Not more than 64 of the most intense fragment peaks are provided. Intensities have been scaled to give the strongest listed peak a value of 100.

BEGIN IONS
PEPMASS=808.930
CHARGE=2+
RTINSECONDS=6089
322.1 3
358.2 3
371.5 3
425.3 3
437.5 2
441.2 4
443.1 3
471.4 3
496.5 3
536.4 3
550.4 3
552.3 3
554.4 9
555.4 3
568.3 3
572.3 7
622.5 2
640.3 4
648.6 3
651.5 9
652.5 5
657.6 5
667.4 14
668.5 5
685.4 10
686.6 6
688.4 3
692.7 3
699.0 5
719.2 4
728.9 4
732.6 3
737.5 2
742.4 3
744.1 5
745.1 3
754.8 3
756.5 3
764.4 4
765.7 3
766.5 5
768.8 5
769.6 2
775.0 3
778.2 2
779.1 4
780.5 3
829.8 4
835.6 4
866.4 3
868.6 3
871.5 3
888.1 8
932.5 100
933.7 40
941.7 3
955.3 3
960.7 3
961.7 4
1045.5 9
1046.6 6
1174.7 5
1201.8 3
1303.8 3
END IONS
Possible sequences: {"LTVEEIPAIVDDFR": 0.60, "LTVEEIPALVDDFR": 0.40}
The I/L forms fit the peaks equally well.
Measured neutral mass: 1615.845 Da
Peak annotations (top candidate): 322.1 y2+, 425.3 b4-H2O+, 443.1 b4+, 552.3 y4+, 554.4 b5-H2O+, 555.4 b5-H2O+ 13C, 572.3 b5+, 651.5 y5+, 667.4 b6-H2O+, 668.5 b6-H2O+ 13C, 685.4 b6+, 932.5 y8+, 1045.5 y9+, 1046.6 y9+ 13C, 1174.7 y10+, 1303.8 y11+

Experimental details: Species in the dataset: Triticum aestivum and [Pennisetum] glaucum subsp. monodii. Sample details: extract: total protein, SDS-PAGE pre-fractionated, in-gel tryptic digest. enzyme=trypsin. Instrument: LTQ Orbitrap Elite (fragmentation by CID). Fragment masses are of low resolution, good to about 0.5 m/z.